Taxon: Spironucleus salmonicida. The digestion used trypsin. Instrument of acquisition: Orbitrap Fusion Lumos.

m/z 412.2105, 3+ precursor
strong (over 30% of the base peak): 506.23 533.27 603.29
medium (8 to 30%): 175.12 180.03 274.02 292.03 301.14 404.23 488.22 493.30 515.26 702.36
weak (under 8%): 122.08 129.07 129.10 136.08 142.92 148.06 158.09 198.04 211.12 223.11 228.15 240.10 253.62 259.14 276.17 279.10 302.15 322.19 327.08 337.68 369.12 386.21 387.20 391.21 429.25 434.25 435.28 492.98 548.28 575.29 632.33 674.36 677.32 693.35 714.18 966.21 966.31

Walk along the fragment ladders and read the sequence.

Precursor m/z = 412.2105, charge = 3+, neutral mass = 1233.610 Da.

The y ladder begins at 19.018 (water plus a proton) and is read from the C-terminus:
y1 175.12: +156.10 = R
y2 276.17: +101.05 = T
y3 404.23: +128.06 = Q
y4 533.27: +129.04 = E
y5 632.33: +99.06 = V
MH+ - last y ion: 602.29 = an unread stretch

Stepping through the b ions from the N-terminus, beginning from a proton (1.007):
b2 228.15: +227.14 = a gap consistent with A + R, or L/I + N, or Q + V
b3 391.21: +163.06 = Y
b4 506.23: +115.02 = D
b5 603.29: +97.06 = P
b6 702.36: +99.07 = V

The steps fix [227.14]YDPVEQTR, where a mass stands for residues that they leave open.

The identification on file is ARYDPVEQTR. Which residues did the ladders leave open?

AR weighs 227.138, for the gap of 227.14.
Its calculated mass is 1233.610 Da, and the precursor gives 1233.610.

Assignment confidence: 99%
Interpreted peaks: y1 (175.12); y2 (276.17); y3 (404.23); y4 (533.27); y5 (632.33); b2 (228.15); b3 (391.21); b4 (506.23); b4^2 (253.62); b5 (603.29); b5^2 (302.15); b6 (702.36); y1-17 (158.09); y2-17 (259.14); y3-18 (386.21); y3-17 (387.20); y4-18 (515.26); b2-17 (211.12); b4-18 (488.22); a5 (575.29); a6 (674.36); internal-YD (279.10); Imm-Y (136.08)